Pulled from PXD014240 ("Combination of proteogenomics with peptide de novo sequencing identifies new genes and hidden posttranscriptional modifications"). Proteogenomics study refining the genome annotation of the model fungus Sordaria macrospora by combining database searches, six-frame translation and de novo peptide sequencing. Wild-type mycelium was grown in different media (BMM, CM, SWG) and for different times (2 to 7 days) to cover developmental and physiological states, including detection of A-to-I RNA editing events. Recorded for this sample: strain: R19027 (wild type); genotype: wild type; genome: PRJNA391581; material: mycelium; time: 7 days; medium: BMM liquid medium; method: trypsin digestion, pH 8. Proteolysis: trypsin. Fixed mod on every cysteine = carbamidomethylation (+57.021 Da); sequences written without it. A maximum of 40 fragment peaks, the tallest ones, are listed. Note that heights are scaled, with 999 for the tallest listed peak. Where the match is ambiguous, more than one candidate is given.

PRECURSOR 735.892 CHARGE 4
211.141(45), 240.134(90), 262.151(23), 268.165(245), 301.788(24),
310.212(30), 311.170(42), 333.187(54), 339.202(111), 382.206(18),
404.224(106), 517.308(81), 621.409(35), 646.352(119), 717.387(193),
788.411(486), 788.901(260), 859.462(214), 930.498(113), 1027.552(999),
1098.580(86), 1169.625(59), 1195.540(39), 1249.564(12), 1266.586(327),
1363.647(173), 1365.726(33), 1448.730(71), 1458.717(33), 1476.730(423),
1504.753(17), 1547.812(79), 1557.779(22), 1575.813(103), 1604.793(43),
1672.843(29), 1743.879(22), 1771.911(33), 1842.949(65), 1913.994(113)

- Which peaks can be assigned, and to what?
  262.151,y2 +SR
333.187,y3 +A
404.224,y4 +A
517.308,y5 +L
646.352,y6 +E
717.387,y7 +A
859.462,y9 +AA
930.498,y10 +A
1027.552,y11 +P
1098.580,y12 +A
1169.625,y13 +A
1266.586,b12
1363.647,b13 +P
1476.730,b14 +L
1575.813,b15 +V
1672.843,b16 +P
1771.911,b17 +V
1842.949,b18 +A
1913.994,b19 +A
211.141,b2-NH3
268.165,b3-NH3
382.206,b4-H2O
1249.564,b12-NH3
1458.717,b14-H2O
1557.779,b15-H2O
1448.730,a14
1547.812,a15
240.134,int(AAP)
310.212,int(PLV)
311.170,int(AAPA)
339.202,int(PVAA)

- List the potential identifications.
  {"VKGDLGHETEEAPLVPVAAPAAAAELAASR": "almost certain"}